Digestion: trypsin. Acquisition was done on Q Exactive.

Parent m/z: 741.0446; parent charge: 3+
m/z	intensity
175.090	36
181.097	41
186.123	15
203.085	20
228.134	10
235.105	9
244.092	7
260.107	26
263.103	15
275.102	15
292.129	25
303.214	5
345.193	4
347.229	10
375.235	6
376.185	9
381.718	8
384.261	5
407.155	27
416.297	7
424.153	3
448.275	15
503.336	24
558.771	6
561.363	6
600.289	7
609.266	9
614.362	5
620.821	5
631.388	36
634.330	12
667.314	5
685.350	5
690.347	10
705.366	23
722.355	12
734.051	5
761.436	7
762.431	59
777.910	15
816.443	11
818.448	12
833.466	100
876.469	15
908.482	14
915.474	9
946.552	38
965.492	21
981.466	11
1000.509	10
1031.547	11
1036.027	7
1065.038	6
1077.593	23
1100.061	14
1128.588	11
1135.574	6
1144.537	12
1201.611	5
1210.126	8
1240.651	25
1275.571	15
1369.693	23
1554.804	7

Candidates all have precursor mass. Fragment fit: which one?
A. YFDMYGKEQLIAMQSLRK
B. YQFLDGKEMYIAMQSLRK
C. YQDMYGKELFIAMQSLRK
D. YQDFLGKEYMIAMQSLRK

Select D (YQDFLGKEYMIAMQSLRK). b and y ion matches: 9 for A, 19 for B, 12 for C and 22 for D.

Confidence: 99%
Fragment annotation: 833.466 y7, 762.431 y6, 946.552 y8, 631.388 y5, 407.155 b3, 292.129 b2, 1240.651 y10, 503.336 y4, 1077.593 y9, 1369.693 y11, 965.492 y16 2+, 186.123 internal GK, 275.102 b2-NH3, 777.910 y13 2+, 1275.571 b10, 263.103 internal DF, 1144.537 b9, 981.466 b8, 816.443 y7-NH3, 376.185 internal DFL, 381.718 y6 2+, 1554.804 y13, 416.297 y3, 244.092 internal QD, 685.350 y11 2+, 667.314 b5, 614.362 y5-NH3, 303.214 y2, 620.821 y10 2+, 424.153 internal EYM
Another precursor seems to contribute: MAGLGLYGHYVRPHVGTYLDEAITSIK, charge 4, m/z 741.14; its peaks: 203.085 b2, 260.107 b3, 347.229 y3, 448.275 y4, 561.363 y5, 761.436 y7, 876.469 y8